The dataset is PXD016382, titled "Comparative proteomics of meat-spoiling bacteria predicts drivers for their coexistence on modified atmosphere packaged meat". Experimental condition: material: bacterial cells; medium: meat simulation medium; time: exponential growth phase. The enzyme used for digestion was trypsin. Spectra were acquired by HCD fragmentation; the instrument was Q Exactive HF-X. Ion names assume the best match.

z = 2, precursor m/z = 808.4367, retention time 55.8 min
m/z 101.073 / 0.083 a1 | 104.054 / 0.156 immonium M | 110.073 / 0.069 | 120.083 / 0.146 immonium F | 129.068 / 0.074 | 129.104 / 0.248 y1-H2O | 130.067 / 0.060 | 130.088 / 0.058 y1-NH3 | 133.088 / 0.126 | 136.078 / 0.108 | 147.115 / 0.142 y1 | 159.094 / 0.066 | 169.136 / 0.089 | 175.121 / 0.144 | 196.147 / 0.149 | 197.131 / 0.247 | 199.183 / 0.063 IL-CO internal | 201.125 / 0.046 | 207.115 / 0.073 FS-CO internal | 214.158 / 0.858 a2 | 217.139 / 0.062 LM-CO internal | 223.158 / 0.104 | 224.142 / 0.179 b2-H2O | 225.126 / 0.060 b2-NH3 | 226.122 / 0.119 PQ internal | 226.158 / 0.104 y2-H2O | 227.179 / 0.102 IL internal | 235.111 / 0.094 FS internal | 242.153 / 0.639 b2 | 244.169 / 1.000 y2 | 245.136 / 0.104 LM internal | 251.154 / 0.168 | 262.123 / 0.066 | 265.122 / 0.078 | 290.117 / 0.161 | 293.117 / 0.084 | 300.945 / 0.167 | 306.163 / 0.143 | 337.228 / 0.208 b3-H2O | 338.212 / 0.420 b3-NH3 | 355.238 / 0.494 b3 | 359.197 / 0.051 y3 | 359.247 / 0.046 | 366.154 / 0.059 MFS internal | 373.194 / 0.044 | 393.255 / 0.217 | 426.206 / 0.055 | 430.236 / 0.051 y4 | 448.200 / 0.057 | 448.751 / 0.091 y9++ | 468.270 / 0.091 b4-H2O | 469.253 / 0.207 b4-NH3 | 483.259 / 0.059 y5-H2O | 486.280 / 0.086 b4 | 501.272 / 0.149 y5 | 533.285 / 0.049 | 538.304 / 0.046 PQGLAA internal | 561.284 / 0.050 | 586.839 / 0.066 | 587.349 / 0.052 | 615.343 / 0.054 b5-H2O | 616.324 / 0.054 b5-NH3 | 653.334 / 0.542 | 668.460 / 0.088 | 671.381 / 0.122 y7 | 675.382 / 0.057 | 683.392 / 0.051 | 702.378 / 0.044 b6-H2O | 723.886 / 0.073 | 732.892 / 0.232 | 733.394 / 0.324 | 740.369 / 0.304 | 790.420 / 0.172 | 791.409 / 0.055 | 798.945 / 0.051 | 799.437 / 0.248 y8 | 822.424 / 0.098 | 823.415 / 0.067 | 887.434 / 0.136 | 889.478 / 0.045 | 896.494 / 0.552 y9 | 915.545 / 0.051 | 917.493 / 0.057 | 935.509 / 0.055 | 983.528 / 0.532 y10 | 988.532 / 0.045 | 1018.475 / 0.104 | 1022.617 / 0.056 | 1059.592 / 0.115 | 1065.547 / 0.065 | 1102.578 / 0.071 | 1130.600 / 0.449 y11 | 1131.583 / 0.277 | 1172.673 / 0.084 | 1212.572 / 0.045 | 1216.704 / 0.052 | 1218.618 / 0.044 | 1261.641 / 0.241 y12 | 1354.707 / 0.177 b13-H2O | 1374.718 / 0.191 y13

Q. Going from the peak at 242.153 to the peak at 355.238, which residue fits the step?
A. The interval measures 113.085 and matches leucine or isoleucine (L/I), residue mass 113.084.

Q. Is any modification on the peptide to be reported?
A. None.

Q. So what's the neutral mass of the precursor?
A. First m/z − 1.00728, then × 2: 1614.859 Da.

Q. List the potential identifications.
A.
1. QILMFSPQGLAADPK: 0.99

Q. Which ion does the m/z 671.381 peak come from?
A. What appears at m/z 671.381 is y7, namely the last 7 residues (GLAADPK), charge 1+.

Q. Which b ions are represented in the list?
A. b2, b3 and b4.

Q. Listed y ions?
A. y1, y2, y3, y4, y5, y7, y8, y9, y10, y11, y12 and y13.